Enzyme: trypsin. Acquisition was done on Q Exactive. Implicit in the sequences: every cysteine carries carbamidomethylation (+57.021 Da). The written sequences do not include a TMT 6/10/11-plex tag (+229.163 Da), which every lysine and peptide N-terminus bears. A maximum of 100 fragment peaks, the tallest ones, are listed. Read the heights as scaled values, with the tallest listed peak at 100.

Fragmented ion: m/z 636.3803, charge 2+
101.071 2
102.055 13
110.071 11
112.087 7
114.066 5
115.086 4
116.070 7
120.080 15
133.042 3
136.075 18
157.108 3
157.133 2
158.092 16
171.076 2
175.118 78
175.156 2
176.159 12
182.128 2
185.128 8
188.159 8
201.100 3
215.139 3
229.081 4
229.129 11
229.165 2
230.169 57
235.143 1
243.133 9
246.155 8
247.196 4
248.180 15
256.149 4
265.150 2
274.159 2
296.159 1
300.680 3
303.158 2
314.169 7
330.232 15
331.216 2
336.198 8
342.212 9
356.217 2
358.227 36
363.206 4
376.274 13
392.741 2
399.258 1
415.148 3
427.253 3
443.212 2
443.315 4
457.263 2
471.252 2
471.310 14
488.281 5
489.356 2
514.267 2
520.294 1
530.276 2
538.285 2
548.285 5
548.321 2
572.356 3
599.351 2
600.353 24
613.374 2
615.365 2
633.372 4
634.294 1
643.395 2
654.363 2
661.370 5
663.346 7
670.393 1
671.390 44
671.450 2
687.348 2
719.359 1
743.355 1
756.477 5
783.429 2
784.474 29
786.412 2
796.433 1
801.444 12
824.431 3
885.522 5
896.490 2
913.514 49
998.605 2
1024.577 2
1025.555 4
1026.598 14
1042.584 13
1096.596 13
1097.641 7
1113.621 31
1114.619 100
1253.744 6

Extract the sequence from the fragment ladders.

The precursor, m/z 636.3803 with charge state 2+, has neutral mass 1270.746 Da.

Starting from water plus a proton (19.018), the y series reads from the C-terminus:
y1 175.118: +156.100 = R
y2 246.155: +71.037 = A
y4 488.281: +242.126 = maybe E + L/I; order not shown
y(n) 801.444: +313.163 = an unresolved gap
From: last y ion; to: whole peptide (MH+); difference: 470.31 = maybe L/I + Q, after taking off the terminal +229.16; order not shown

b ladder, read from the N-terminal end, beginning with a proton (1.007):
b1 358.227: +357.220 = Q with the terminal +229.16
b2 471.310: +113.083 = L/I
b3 600.353: +129.043 = E
b4 671.390: +71.037 = A
b5 784.474: +113.084 = L/I
b6 913.514: +129.040 = E
b7 1026.598: +113.084 = L/I
b8 1097.641: +71.043 = A
From the final b ion to the whole peptide (MH+ minus water): 156.10 = R

The peptide matched here is QLEAIELAR; its mass is calculated as 1270.745 Da. The ladders do not distinguish L from I.

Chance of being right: 99%
Peak identities: [(101.071, "Imm-Q"), (102.055, "Imm-E"), (112.087, "Imm-R-NH3"), (157.108, "y1-H2O"), (157.133, "int AI-CO"), (158.092, "y1-NH3"), (175.118, "y1"), (185.128, "int AI"), (215.139, "int LE-CO"), (229.129, "y2-NH3"), (230.169, "cleaved tag"), (243.133, "int LE"), (246.155, "y2"), (296.159, "int LEA-H2O"), (314.169, "int LEA"), (330.232, "a1"), (342.212, "y3-NH3"), (356.217, "int IEL"), (358.227, "b1"), (427.253, "int LEAI"), (443.212, "int EAIE"), (443.315, "a2"), (471.252, "y4-NH3"), (471.310, "b2"), (488.281, "y4"), (572.356, "a3"), (600.353, "b3"), (643.395, "a4"), (654.363, "b4-NH3"), (671.390, "b4"), (756.477, "a5"), (783.429, "y7-H2O"), (784.474, "b5"), (801.444, "y7"), (885.522, "a6"), (896.490, "b6-NH3"), (913.514, "b6"), (998.605, "a7"), (1026.598, "b7"), (1097.641, "b8")]